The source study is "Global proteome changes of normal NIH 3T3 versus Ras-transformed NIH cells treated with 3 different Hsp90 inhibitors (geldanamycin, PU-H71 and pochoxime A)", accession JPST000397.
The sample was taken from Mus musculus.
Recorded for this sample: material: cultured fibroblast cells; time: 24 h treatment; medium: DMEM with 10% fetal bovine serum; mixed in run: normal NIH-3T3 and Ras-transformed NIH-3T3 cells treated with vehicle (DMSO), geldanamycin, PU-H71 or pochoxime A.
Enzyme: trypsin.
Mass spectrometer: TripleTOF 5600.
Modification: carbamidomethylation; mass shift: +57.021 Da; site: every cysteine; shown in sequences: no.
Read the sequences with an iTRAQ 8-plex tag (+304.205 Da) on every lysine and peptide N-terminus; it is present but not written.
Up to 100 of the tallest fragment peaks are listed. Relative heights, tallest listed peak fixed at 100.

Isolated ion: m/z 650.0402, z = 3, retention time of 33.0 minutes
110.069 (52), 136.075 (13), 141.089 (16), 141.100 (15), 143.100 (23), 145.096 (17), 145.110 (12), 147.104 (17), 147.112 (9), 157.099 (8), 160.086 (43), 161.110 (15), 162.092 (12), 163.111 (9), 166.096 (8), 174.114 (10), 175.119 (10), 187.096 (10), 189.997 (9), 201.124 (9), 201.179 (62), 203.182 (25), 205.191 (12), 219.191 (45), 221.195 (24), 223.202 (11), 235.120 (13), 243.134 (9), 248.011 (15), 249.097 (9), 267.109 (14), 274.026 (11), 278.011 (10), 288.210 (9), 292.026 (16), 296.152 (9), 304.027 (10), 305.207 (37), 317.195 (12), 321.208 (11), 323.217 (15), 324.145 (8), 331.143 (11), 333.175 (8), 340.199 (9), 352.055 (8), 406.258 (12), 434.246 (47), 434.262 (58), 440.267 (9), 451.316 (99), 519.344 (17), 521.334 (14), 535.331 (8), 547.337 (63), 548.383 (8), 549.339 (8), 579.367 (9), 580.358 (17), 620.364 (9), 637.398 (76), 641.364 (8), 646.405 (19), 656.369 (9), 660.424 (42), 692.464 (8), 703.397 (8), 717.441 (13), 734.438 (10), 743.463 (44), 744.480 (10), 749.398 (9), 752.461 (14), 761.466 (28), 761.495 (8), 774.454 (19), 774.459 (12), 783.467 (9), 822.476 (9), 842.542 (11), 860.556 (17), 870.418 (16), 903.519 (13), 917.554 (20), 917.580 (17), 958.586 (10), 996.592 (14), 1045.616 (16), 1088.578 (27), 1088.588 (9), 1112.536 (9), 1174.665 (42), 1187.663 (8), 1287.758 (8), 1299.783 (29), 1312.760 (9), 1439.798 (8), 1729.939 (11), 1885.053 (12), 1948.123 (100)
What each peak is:
y1 451.316
y2 637.398
y3 774.459
y6 1088.578
y7 1187.663
b1 434.262
b2 547.337
b3 660.424
b4 761.466
b5 860.556
b6 917.554
b7 1045.616
b8 1174.665
b9++ 656.369
b10++ 749.398
y2-NH3 620.364
b4-H2O 743.463
b5-H2O 842.542
a1 406.258
a2 519.344
p 1948.123
Imm-H 110.069
Likeliest peptide: ELLTVGQEHWK 99%
Elemental formula: C75[13C]14H142N22[15N]2O24
Precursor mass error: -2.6 ppm
Intensity explained: 41%
Bonds covered: 10 of 10
Species: Mus musculus
Observed mass: 1947.099 Da